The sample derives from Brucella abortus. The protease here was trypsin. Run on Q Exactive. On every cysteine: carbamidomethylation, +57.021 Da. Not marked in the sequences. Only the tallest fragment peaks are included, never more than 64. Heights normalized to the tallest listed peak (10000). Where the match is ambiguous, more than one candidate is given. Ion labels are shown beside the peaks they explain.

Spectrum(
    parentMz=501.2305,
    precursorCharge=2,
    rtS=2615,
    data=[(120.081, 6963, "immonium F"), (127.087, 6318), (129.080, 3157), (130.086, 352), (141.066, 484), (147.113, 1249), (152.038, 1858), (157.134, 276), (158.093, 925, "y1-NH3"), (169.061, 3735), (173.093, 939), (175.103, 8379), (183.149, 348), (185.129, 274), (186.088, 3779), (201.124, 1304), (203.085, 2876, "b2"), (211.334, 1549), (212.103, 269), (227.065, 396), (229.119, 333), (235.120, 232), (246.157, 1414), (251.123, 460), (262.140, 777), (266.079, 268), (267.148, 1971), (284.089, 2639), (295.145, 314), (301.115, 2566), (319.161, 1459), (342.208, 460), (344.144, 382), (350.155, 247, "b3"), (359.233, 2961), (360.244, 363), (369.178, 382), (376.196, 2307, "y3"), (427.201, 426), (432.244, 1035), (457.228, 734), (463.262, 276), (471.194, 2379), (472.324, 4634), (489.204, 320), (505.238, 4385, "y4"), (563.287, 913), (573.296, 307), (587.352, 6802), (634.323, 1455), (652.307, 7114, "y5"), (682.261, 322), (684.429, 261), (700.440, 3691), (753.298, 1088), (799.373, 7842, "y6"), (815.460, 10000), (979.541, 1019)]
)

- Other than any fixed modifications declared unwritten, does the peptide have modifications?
  No modification to report.

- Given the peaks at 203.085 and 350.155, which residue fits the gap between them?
  The peaks are 147.070 apart, matching phenylalanine (F) with residue mass 147.068.

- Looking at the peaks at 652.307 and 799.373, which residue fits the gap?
  The residue matching the gap of 147.066 is phenylalanine (F), residue mass 147.068.

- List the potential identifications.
  1. AMFFESNR: 0.95
Probably mixed in: GQDIDILAR/2 at m/z 500.78, with b2 186.09, y2 246.16, b3 301.12, y4 472.32, y5 587.35, y6 700.44, y7 815.46